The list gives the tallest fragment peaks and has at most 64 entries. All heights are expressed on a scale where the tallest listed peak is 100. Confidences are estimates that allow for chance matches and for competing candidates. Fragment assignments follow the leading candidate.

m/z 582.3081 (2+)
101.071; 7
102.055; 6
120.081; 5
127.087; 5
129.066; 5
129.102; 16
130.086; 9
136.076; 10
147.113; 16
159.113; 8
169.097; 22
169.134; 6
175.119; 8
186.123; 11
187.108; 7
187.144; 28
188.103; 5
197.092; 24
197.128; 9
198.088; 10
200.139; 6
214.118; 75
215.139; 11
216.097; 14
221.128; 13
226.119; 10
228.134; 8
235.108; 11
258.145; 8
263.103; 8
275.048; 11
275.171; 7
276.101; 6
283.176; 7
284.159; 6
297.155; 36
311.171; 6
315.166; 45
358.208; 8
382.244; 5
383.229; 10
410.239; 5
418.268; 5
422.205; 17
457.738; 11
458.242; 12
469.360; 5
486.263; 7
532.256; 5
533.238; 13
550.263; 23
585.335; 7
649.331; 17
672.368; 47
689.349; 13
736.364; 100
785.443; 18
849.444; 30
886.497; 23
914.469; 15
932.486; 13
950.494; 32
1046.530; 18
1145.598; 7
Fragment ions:
- 147.113: y1
- 275.171: y2
- 422.205: y3
- 550.263: y4
- 649.331: y5
- 736.364: y6
- 849.444: y7
- 950.494: y8
- 214.118: b2
- 315.166: b3
- 129.102: y1-H2O
- 130.086: y1-NH3
- 258.145: y2-NH3
- 358.208: y3-CH4SO
- 486.263: y4-CH4SO
- 532.256: y4-H2O
- 533.238: y4-NH3
- 585.335: y5-CH4SO
- 672.368: y6-CH4SO
- 886.497: y8-CH4SO
- 932.486: y8-H2O
- 1046.530: y9-H2O
- 197.092: b2-NH3
- 297.155: b3-H2O
- 410.239: b4-H2O
- 186.123: a2
- 159.113: SV-CO internal
- 169.097: SV-H2O internal
- 187.108: SV internal
- 187.144: TL-CO internal
- 188.103: NT-CO internal
- 197.128: TL-H2O internal
- 198.088: NT-H2O internal
- 200.139: VQ-CO internal
- 215.139: TL internal
- 216.097: NT internal
- 228.134: VQ internal
- 276.101: QM(ox) internal
- 101.071: imm. Q
Candidates: {"VNTLSVQM(ox)QK": 0.99}
Chemical formula: C48H86N14O17S | Precursor error: +0.0 ppm | Intensity explained: 78% | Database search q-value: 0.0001 | Source protein: Trifunctional enzyme subunit alpha, mitochondrial (hadhab, A3KMH5) | Protein's organism: Danio rerio | Measured neutral mass: 1162.602 Da | Residues whose order the peaks leave open: V1-N2

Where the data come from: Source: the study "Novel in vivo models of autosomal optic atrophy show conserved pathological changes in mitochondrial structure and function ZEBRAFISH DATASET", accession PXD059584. The sample derives from Danio rerio. Sample conditions: material: larval heads. Protein digestion was performed with trypsin. The peptides were measured on Q Exactive. Fragment m/z values are singly charged equivalents where a charge could be assigned, and as recorded otherwise.